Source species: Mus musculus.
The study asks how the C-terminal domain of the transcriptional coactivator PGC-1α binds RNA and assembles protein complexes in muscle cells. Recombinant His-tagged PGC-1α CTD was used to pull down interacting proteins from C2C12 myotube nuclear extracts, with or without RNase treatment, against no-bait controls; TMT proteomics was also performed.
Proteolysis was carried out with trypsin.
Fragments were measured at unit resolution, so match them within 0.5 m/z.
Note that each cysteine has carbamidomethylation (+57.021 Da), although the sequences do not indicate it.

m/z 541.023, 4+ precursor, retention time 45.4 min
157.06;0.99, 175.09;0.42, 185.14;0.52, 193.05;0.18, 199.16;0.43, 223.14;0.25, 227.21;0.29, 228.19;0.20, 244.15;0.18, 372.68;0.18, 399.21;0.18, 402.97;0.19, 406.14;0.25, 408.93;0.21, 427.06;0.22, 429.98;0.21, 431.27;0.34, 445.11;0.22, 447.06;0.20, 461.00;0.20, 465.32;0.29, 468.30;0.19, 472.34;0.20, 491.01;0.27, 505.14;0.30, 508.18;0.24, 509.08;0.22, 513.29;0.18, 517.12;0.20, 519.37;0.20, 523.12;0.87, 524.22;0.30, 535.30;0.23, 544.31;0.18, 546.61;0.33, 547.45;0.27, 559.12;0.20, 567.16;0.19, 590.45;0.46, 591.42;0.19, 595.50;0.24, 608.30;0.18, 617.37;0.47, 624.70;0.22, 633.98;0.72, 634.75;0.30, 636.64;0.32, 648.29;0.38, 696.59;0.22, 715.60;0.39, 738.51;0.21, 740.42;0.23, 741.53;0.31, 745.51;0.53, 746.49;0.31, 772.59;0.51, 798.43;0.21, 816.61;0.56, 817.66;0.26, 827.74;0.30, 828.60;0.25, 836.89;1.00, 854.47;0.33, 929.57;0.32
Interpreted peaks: 157.06 y1-H2O or a2; 175.09 y1; 185.14 b2; 244.15 a3; 408.93 y7²⁺; 431.27 y3; 465.32 y8²⁺; 535.30 b11²⁺; 590.45 y10²⁺; 617.37 y5; 633.98 y11²⁺; 715.60 y12²⁺; 745.51 y6; 746.49 y6 13C; 772.59 y13²⁺; 816.61 y7; 817.66 y7 13C; 836.89 y15²⁺; 929.57 y8
Sequence: ALSSMGANYSSYLAKADQKR
Chance of being right: 99%
Next best: none close
Elemental formula: C92H149N27O31S; Share of listed intensity explained: 43%; Backbone bonds with an ion: 13 of 19; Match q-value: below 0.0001; Protein match: Troponin T, fast skeletal muscle (Tnnt3, Q9QZ47); Species: Mus musculus; Precursor neutral mass: 2160.063 Da; Residues whose order the peaks leave open: A1-L2, S3-M5, G6-A7, A16-D17, Q18-K19